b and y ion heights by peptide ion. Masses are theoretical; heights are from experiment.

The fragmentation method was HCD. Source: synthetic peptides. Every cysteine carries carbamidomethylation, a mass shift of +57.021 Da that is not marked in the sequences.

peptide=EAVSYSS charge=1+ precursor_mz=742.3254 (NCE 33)
-----
{201.09, 100} "b2"
{193.08, 44} "y2"
{300.16, 42} "b3"
{387.19, 23} "b4"
{356.15, 14} "y3"
-----

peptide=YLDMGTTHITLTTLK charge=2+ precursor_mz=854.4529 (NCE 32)
-----
{392.18, 100} "b3"
{716.38, 52} "y13²⁺"
{658.87, 50} "y12²⁺"
{1185.68, 49} "y11"
{676.42, 44} "y6"
{1431.75, 43} "y13"
{147.11, 41} "y1"
{277.15, 36} "b2"
{926.57, 33} "y8"
{789.51, 28} "y7"
{260.20, 27} "y2"
{772.92, 24} "y14²⁺"
{1027.61, 24} "y9"
{361.24, 22} "y3"
{462.29, 21} "y4"
{919.40, 17} "b8"
{1032.48, 17} "b9"
{1316.72, 16} "y12"
{1128.66, 15} "y10"
{575.38, 13} "y5"
{593.35, 13} "y11²⁺"
{1133.53, 9} "b10"
{1246.61, 7} "b11"
{463.79, 6} "y8²⁺"
{564.83, 6} "y10²⁺"
{514.31, 5} "y9²⁺"
{580.24, 4} "b5"
{1347.66, 4} "b12"
{523.22, 3} "b4"
{567.27, 3} "b10²⁺"
{674.33, 3} "b12²⁺"
{681.29, 3} "b6"
{1448.71, 3} "b13"
{1561.79, 3} "b14"
-----

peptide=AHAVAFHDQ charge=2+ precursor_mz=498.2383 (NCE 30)
-----
{209.10, 100} "b2"
{787.37, 61} "y7"
{462.72, 36} "y8²⁺"
{280.14, 30} "b3"
{399.16, 27} "y3"
{147.08, 22} "y1"
{716.34, 22} "y6"
{425.20, 18} "b8²⁺"
{617.27, 18} "y5"
{262.10, 13} "y2"
{546.23, 11} "y4"
{379.21, 10} "b4"
{597.31, 8} "b6"
{450.25, 7} "b5"
{367.69, 6} "b7²⁺"
{734.37, 3} "b7"
-----

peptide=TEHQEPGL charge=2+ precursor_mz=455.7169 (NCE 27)
-----
{625.26, 100} "b5"
{286.18, 82} "y3"
{779.33, 52} "b7"
{132.10, 32} "y1"
{496.22, 27} "b4"
{368.16, 19} "b3"
{361.66, 17} "b6²⁺"
{390.17, 14} "b7²⁺"
{189.12, 9} "y2"
{313.13, 7} "b5²⁺"
{680.34, 3} "y6"
{722.31, 3} "b6"
{231.10, 2} "b2"
{809.38, 1} "y7"
-----

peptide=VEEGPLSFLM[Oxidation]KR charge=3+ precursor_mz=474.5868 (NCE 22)
-----
{597.32, 100} "y10²⁺"
{661.84, 47} "y11²⁺"
{229.12, 27} "b2"
{532.80, 21} "y9²⁺"
{504.29, 6} "y8²⁺"
{358.16, 2} "b3"
{399.22, 2} "y6²⁺"
{797.43, 2} "y6"
{563.33, 1} "y4"
{710.40, 1} "y5"
-----

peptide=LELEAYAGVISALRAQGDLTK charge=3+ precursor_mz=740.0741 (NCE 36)
-----
{243.13, 100} "b2"
{1159.64, 38} "y11"
{714.91, 33} "y14²⁺"
{750.43, 33} "y15²⁺"
{1272.73, 33} "y12"
{831.96, 26} "y16²⁺"
{147.11, 21} "y1"
{248.16, 21} "y2"
{1428.82, 20} "y14"
{867.48, 19} "y17²⁺"
{1499.85, 17} "y15"
{361.24, 14} "y3"
{636.87, 13} "y12²⁺"
{932.00, 11} "y18²⁺"
{1072.61, 11} "y10"
{356.22, 10} "b3"
{580.33, 8} "y11²⁺"
{533.29, 7} "y5"
{1001.57, 7} "y9"
{888.49, 6} "y8"
{732.39, 4} "y7"
{1371.80, 4} "y13"
{988.54, 3} "y19²⁺"
{476.27, 2} "y4"
-----

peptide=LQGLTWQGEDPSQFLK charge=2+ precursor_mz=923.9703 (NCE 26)
-----
{719.41, 100} "y6"
{1020.50, 99} "y9"
{299.17, 62} "b3"
{242.15, 48} "b2"
{1334.64, 40} "y11"
{1148.56, 37} "y10"
{1435.69, 35} "y12"
{834.44, 27} "y7"
{412.26, 22} "b4"
{407.27, 21} "y3"
{1128.53, 17} "b10"
{260.20, 16} "y2"
{513.30, 16} "b5"
{827.44, 16} "b7"
{699.38, 15} "b6"
{1605.79, 13} "y14"
{147.11, 12} "y1"
{963.48, 11} "y8"
{803.40, 9} "y14²⁺"
{867.43, 9} "y15²⁺"
{667.82, 6} "y11²⁺"
{1013.51, 6} "b9"
{535.32, 5} "y4"
{622.36, 4} "y5"
{718.35, 4} "y12²⁺"
{884.46, 2} "b8"
{1440.68, 2} "b13"
{1548.77, 2} "y13"
{574.78, 1} "y10²⁺"
-----

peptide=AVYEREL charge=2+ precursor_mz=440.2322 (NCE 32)
-----
{709.35, 100} "y5"
{546.29, 27} "y4"
{171.11, 11} "b2"
{417.25, 11} "y3"
{808.42, 5} "y6"
{132.10, 1} "y1"
-----

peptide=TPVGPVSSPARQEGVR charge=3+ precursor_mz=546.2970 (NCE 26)
-----
{670.36, 100} "y13²⁺"
{719.89, 49} "y14²⁺"
{641.85, 42} "y12²⁺"
{199.11, 14} "b2"
{298.18, 12} "b3"
{355.20, 7} "b4"
{543.79, 7} "y10²⁺"
{768.42, 5} "y15²⁺"
{500.27, 2} "y9²⁺"
{593.32, 2} "y11²⁺"
-----

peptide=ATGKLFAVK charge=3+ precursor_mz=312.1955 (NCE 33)
-----
{147.11, 100} "y1"
{246.18, 52} "y2"
{577.37, 52} "y5"
{464.29, 46} "y4"
{317.22, 44} "y3"
{618.36, 14} "b6"
{173.09, 12} "b2"
{381.75, 8} "y7²⁺"
{358.21, 6} "b4"
{471.29, 6} "b5"
{705.47, 5} "y6"
{762.49, 5} "y7"
{353.24, 3} "y6²⁺"
{159.11, 1} "y3²⁺"
-----

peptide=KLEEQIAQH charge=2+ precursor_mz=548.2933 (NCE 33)
-----
{156.08, 100} "y1"
{854.40, 34} "y7"
{355.17, 27} "y3"
{967.48, 23} "y8"
{940.51, 17} "b8"
{812.45, 16} "b7"
{741.41, 14} "b6"
{284.14, 12} "y2"
{725.36, 12} "y6"
{628.33, 11} "b5"
{468.26, 10} "y4"
{242.19, 8} "b2"
{596.32, 7} "y5"
{371.23, 5} "b3"
{406.73, 1} "b7²⁺"
-----

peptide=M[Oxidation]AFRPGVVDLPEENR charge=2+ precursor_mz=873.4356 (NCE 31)
-----
{757.38, 100} "y6"
{989.49, 34} "b9"
{1224.62, 34} "y11"
{289.16, 33} "y2"
{418.20, 17} "y3"
{175.12, 16} "y1"
{644.30, 13} "y5"
{799.92, 11} "y14²⁺"
{522.25, 8} "b4"
{971.48, 8} "y8"
{872.41, 6} "y7"
{1102.57, 5} "b10"
{1457.71, 5} "b13"
{366.15, 4} "b3"
{612.81, 4} "y11²⁺"
{1127.57, 4} "y10"
{1328.67, 4} "b12"
{219.08, 3} "b2"
{495.25, 3} "b9²⁺"
{690.87, 2} "y12²⁺"
{775.39, 2} "b7"
-----